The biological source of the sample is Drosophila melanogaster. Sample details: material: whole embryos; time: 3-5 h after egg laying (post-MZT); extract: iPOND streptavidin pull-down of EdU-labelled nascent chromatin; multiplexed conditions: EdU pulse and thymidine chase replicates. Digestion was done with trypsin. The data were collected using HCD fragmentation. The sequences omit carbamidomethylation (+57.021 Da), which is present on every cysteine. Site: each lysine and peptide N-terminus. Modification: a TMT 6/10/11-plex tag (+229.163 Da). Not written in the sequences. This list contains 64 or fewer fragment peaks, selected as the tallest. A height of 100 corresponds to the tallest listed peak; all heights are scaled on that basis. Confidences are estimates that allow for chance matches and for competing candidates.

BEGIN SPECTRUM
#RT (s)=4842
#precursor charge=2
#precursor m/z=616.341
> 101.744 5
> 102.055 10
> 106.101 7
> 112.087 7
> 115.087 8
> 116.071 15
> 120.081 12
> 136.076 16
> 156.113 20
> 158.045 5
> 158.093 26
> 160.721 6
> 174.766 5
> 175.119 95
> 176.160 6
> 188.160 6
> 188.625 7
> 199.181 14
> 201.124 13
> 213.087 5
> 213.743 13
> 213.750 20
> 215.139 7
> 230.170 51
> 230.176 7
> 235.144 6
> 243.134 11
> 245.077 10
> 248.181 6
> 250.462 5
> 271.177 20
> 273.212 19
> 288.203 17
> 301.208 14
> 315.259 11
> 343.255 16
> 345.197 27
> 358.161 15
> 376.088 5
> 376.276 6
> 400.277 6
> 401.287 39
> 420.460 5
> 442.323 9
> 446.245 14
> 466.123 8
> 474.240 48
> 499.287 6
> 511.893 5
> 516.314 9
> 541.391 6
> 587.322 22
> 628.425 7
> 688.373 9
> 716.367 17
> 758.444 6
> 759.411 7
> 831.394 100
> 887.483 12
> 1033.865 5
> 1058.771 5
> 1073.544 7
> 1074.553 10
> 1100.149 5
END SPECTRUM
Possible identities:
1. DELEDILR, probability 99%
Mods: only the fixed ones; Theoretical neutral mass: 1230.6659 Da; Backbone bonds with an ion: 7 of 7; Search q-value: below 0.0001; From protein: Chromodomain-helicase-DNA-binding protein 3 (Chd3, O16102); Residues: 749-756; Species: Drosophila melanogaster
Marked peaks: 175.119 [y1]; 288.203 [y2]; 401.287 [y3]; 516.314 [y4]; 758.444 [y6]; 887.483 [y7]; 345.197 [b1]; 474.240 [b2]; 587.322 [b3]; 716.367 [b4]; 831.394 [b5]; 158.093 [y1-NH3]; 271.177 [y2-NH3]; 499.287 [y4-NH3]; 446.245 [a2]; 688.373 [a4]; 215.139 [int. EL-CO]; 243.134 [int. EL]; 245.077 [int. ED]; 358.161 [int. LED]; 102.055 [imm. E]; 112.087 [imm. R-NH3]; 230.170 [intact tag]